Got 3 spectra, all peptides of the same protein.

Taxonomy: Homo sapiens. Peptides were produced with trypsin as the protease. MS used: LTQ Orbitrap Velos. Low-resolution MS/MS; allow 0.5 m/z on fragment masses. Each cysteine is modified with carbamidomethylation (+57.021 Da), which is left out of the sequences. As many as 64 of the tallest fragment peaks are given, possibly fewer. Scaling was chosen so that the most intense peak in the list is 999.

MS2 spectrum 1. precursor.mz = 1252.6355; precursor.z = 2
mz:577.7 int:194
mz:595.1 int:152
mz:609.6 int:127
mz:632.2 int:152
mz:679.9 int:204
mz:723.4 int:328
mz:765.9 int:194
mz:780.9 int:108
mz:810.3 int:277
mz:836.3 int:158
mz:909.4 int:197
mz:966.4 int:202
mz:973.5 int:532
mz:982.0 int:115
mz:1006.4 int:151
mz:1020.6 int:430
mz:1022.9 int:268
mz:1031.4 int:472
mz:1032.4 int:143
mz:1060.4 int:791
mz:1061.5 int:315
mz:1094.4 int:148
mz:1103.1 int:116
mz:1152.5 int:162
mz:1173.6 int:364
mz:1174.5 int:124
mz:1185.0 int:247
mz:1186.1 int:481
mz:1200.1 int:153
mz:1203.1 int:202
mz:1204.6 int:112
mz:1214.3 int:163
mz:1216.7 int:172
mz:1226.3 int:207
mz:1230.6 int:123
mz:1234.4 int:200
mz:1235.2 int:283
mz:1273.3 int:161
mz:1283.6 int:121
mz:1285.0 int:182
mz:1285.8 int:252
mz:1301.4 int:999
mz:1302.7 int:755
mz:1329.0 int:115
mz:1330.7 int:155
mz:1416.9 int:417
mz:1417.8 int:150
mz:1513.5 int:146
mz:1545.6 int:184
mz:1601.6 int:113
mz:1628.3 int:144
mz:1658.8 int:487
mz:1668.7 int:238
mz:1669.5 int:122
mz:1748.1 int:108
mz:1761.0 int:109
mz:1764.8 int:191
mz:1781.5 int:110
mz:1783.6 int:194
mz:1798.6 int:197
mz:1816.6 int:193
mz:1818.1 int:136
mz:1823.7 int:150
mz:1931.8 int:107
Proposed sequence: ISIEMNGTLEDQLSHLKQYER (near certain)
Peak assignments: y4 (595.1), y5 (723.4), y6 (836.3), y7 (973.5), y17²⁺ (1031.4), y8 (1060.4), y8+i (1061.5), y19²⁺ (1152.5), y9 (1173.6), y9+i (1174.5), y10-H2O (1283.6), y11 (1416.9), y11+i (1417.8), y12 (1545.6), y13 (1658.8), b15 (1668.7), b16-NH3 (1764.8)

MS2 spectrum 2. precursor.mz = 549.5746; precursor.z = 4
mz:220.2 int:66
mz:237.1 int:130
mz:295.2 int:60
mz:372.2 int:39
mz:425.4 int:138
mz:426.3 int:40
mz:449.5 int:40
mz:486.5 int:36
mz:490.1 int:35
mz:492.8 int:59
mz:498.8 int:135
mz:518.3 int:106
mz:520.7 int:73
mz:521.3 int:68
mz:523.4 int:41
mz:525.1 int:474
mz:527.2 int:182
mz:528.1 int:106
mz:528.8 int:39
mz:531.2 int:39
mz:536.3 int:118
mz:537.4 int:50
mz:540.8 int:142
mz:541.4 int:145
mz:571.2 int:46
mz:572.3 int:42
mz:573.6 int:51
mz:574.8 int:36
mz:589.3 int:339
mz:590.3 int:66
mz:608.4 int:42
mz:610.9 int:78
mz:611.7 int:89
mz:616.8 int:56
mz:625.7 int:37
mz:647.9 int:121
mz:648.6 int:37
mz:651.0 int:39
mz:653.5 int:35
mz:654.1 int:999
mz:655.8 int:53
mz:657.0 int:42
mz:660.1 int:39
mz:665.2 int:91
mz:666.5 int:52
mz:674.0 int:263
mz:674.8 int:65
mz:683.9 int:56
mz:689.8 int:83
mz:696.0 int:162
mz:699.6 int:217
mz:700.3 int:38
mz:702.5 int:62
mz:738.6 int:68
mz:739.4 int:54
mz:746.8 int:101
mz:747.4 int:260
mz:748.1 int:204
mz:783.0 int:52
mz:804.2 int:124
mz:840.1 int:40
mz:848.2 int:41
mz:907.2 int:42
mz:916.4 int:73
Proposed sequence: VHKINNVNKALDFIASKGVK (near certain)
Peak assignments: b2 (237.1), y8²⁺ (425.4), b13³⁺ (498.8), y5 (518.3), y6 (589.3), y6+i (590.3), y18³⁺ (654.1), b12²⁺ (674.0), y13²⁺ (696.0), y19³⁺ (699.6), y7 (702.5), b13²⁺ (747.4), b14²⁺ (804.2)

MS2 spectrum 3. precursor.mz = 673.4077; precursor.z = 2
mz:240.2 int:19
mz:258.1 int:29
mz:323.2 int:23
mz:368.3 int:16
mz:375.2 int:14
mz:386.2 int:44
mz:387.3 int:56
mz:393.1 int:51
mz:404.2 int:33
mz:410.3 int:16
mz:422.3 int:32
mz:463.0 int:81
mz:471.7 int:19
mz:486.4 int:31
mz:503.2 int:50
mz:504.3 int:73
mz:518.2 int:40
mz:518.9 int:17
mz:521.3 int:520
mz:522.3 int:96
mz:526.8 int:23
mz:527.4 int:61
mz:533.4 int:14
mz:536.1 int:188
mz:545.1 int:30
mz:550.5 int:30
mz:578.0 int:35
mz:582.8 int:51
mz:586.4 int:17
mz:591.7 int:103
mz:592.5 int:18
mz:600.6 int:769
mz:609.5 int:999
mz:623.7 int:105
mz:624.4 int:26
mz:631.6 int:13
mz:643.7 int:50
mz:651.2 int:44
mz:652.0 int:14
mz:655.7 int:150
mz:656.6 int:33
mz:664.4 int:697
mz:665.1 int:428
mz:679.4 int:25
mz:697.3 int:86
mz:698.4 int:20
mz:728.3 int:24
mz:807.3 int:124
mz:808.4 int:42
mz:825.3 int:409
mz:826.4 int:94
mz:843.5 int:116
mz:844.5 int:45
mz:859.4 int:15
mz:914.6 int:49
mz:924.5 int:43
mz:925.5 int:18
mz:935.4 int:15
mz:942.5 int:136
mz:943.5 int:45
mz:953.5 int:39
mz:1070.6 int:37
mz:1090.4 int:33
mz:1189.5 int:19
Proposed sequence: RVHKPPKVQEK (near certain)
Peak assignments: y2-H2O (258.1), b3 (393.1), b4-NH3 (504.3), b4 (521.3), b4+i (522.3), b9²⁺ (536.1), b10²⁺ (600.6), p-H2O²⁺ (664.4), b6-H2O (697.3), y6 (728.3), y7-H2O (807.3), y7 (825.3), b7 (843.5), b7+i (844.5), a8 (914.6), b8-H2O (924.5), b8 (942.5), b8+i (943.5), y8 (953.5), b9 (1070.6)

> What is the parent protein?
Alpha-actinin-4 (ACTN4, O43707).

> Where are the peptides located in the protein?
VHKINNVNKALDFIASKGVK (106-125), RVHKPPKVQEK (340-350), ISIEMNGTLEDQLSHLKQYER (675-695).

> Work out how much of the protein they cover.
They cover 6% of the protein, 52 of its 911 residues.